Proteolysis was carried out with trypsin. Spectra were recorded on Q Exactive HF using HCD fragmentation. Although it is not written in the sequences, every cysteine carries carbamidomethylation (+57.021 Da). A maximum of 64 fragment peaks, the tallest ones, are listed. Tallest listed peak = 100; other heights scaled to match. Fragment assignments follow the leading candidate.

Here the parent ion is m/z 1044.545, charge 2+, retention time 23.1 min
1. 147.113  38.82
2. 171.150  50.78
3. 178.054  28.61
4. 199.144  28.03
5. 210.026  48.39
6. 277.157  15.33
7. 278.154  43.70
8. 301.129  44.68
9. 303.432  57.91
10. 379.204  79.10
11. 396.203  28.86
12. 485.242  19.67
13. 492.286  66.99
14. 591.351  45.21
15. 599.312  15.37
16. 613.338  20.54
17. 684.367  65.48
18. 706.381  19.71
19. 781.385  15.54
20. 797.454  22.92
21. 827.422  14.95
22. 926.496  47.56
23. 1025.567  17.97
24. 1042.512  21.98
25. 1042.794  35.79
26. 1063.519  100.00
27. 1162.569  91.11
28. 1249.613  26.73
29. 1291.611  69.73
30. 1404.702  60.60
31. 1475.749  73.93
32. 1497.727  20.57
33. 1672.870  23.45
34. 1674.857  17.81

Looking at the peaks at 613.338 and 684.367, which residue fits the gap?
Peak-to-peak difference 71.029; matches alanine (A), residue mass 71.037.

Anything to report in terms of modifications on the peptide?
No modifications to list.

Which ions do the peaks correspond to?
147.113 is y1, 171.150 is a2, 199.144 is b2, 278.154 is y2, 379.204 is y3, 485.242 is b5, 492.286 is y4, 591.351 is y5, 613.338 is b6, 684.367 is b7, 706.381 is y6, 797.454 is b8, 926.496 is b9, 1025.567 is b10, 1063.519 is y10, 1162.569 is y11, 1291.611 is y12, 1404.702 is y13, 1475.749 is y14, 1497.727 is b15

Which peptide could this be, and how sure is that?
VVGNDKALEVGNADDVLTMK (0.90)

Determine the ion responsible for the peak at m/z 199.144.
Identity of m/z 199.144: b2 - the first 2 residues (VV), charge 1+.

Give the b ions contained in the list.
b2, b5, b6, b7, b8, b9, b10 and b15.

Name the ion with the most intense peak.
The peak at m/z 1063.519 belongs to y10, i.e. the last 10 residues (GNADDVLTMK), charge 1+.

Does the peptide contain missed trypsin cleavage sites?
1, namely after K6.